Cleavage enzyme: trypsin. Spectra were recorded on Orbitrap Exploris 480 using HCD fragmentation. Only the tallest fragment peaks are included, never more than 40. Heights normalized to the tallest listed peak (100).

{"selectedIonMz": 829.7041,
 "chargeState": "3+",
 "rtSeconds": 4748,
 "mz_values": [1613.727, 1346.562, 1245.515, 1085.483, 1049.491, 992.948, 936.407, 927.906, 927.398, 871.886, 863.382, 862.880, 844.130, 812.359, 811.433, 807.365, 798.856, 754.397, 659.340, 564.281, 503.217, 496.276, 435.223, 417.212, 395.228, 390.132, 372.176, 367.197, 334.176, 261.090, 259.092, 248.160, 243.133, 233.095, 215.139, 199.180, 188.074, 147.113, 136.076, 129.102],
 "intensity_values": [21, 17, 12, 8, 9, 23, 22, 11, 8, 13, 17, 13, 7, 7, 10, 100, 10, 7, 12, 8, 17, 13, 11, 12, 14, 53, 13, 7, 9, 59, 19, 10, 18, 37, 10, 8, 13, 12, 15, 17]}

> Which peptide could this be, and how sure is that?
MEELIEEPGLTC(+57.02)C(+57.02)IC(+57.02)REGYK
Confidence: very high

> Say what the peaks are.
129.102 y1-H2O | 136.076 immonium Y | 147.113 y1 | 215.139 internal LT | 233.095 a2 | 243.133 internal EL | 259.092 internal EE | 261.090 b2 | 367.197 y3 | 372.176 internal EEL | 390.132 b3 | 503.217 b4 | 798.856 y13-NH3^2+ | 807.365 y13^2+ | 862.880 y14-H2O^2+ | 863.382 y14-H2O^2+ isotope | 871.886 y14^2+ | 927.398 y15-H2O^2+ | 927.906 y15-H2O^2+ isotope | 936.407 y15^2+ | 992.948 y16^2+ | 1049.491 y17^2+ | 1085.483 y8 | 1245.515 y9 | 1346.562 y10 | 1613.727 y13

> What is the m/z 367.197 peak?
You are looking at y3 at m/z 367.197, which corresponds to the last 3 residues (GYK), charge 1+.

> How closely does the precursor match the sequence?
The calculated value is m/z 829.7056, and the resulting error is -1.8 ppm.

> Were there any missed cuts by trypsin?
1 found, after R16.